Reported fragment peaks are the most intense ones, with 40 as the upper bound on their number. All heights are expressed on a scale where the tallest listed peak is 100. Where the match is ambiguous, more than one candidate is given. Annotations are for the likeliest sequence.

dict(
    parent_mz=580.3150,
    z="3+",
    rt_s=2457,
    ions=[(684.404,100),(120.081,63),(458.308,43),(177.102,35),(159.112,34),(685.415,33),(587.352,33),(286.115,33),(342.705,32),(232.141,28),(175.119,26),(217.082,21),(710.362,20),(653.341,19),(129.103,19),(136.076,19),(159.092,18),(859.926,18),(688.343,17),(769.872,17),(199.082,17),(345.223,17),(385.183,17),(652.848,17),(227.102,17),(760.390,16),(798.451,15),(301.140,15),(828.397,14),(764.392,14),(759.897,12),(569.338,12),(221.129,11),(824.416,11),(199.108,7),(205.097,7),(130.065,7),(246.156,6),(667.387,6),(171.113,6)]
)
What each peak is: y(1) +R = 175.12, y(2) +A = 246.16, y(3) +V = 345.22, y(4) +I = 458.31, y(5) +E = 587.35, y(6) +P = 684.40, y(6)++ = 342.71, y(7) +N = 798.45, b(2) +(cam)-NN = 286.12, b(3) +V = 385.18, b(6) +KWE = 828.40, y(5)-H2O = 569.34, internal VA = 171.11, internal PE-CO = 199.11, internal PE = 227.10, Imm-W = 159.09
Assignment: (cam)-NNVKWELNPEIVAR (75%)
Observed mass: 1737.923 Da

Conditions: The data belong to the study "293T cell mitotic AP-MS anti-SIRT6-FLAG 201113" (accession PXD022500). Organism: Homo sapiens. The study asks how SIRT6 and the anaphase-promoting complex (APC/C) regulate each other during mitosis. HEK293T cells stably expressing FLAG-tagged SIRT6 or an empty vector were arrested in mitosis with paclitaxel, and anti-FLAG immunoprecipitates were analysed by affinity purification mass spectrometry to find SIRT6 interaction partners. Recorded for this sample: strain: HEK293T; material: cells; treatment: paclitaxel (mitotic arrest); time: mitosis; medium: DMEM with 10% fetal bovine serum; extract: anti-FLAG immunoprecipitation, in-gel digest. Proteins were cut into peptides with trypsin. Instrument = Q Exactive HF; fragmentation = HCD.